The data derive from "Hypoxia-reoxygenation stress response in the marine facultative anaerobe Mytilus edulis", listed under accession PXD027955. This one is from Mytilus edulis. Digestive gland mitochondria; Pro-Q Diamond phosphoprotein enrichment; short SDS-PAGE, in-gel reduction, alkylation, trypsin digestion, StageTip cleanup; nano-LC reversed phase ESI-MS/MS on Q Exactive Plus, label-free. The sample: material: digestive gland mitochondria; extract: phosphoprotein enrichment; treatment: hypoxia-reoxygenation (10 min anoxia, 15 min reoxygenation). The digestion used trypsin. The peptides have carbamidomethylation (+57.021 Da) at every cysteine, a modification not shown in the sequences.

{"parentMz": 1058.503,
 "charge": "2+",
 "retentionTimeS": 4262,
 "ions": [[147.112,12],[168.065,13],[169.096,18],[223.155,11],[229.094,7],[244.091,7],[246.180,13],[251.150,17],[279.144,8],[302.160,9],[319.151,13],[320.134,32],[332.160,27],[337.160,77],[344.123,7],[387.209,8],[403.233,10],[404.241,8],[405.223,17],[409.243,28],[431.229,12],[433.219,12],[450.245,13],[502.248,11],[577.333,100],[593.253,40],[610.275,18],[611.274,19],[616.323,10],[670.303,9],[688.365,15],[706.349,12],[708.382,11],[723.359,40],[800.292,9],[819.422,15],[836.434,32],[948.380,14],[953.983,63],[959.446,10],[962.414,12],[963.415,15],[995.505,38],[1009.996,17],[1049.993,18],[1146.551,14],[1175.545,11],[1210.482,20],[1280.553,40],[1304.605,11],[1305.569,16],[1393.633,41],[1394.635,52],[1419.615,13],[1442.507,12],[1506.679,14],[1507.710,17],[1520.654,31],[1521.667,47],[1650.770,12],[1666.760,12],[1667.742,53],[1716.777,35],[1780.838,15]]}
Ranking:
- QAHLCILANNCDEPAYVK | very high, 99%
Modifications: only the fixed ones
Molecular formula: C90H142N26O29S2
Explained intensity: 53%
Cleavages seen: 9 of 17
Source protein: 40S ribosomal protein S12 (MEDL_8657, A0A8S3QDN3)
Residues: 113-130
Taxon: Mytilus edulis
Order not shown by the fragments: Q1-H3, A8-E13, P14-A15
Explained peaks:
y1: 147.112
internal-PA: 169.096
internal-HL-CO: 223.155
internal-NN: 229.094
y2: 246.180
internal-HL: 251.150
b3-H2O: 319.151
b3-NH3: 320.134
internal-PAY: 332.160
b3: 337.160
y3: 409.243
internal-PAYV: 431.229
b4-NH3: 433.219
b4: 450.245
y5: 577.333
b5-NH3: 593.253
b5: 610.275
y6-H2O: 688.365
b6: 723.359
b7-NH3: 819.422
b7: 836.434
y8-H2O: 963.415
precursor-NH3^2: 1049.993
y11: 1280.553
y12: 1393.633
y12+i: 1394.635
y14: 1666.760